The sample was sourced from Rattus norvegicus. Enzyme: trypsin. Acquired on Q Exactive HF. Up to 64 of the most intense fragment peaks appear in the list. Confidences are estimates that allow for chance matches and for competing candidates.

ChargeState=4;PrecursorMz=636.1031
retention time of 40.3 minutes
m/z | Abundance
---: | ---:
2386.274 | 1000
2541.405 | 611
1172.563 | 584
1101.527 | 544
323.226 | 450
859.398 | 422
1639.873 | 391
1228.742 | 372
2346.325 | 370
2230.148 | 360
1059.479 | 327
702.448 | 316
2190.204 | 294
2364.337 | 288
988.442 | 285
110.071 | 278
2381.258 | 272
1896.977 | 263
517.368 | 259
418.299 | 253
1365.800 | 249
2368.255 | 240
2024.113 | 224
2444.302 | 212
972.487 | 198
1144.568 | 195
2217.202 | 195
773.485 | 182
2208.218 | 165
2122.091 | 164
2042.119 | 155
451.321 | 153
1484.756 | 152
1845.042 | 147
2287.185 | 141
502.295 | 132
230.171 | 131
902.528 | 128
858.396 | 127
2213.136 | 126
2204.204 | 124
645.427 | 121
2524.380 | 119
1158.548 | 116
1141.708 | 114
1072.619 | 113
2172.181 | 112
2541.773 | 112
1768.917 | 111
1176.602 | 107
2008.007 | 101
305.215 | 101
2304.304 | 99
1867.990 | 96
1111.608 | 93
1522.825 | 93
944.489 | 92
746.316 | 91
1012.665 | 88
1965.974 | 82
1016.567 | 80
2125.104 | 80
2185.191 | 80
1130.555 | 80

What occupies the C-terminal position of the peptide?
Lysine, written K.

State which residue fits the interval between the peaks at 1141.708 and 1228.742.
A difference of 87.034 is observed; it matches serine (S), residue mass 87.032.

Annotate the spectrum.
451.321	y1 +K[TMTpro]
1012.665	y3 +K[TMTpro]E
1141.708	y4 +E
1228.742	y5 +S
1365.800	y6 +H
1639.873	y9 +GGC[Carbamidomethyl]
1768.917	y10 +E
1896.977	y12 +GA
418.299	b1 +[TMTpro]-L
517.368	b2 +V
645.427	b3 +Q
702.448	b4 +G
773.485	b5 +A
902.528	b6 +E
1016.567	b8 +GG
1176.602	b9 +C[Carbamidomethyl]
2008.007	y13-NH3
2541.405	precursor
110.071	imm(H)
305.215	tag ion

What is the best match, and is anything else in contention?
  [TMTpro]-LVQGAEGGC[Carbamidomethyl]HSEK[TMTpro]EK[TMTpro], 0.99

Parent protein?
HID1 domain containing (Hid1, D4A0C3), residues 77 to 91 (other genes whose proteins hold it: 1).

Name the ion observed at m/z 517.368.
Peak at m/z 517.368, assigned b2: the first 2 residues (LV), charge 1+.

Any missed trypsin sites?
1, C-terminal to K13.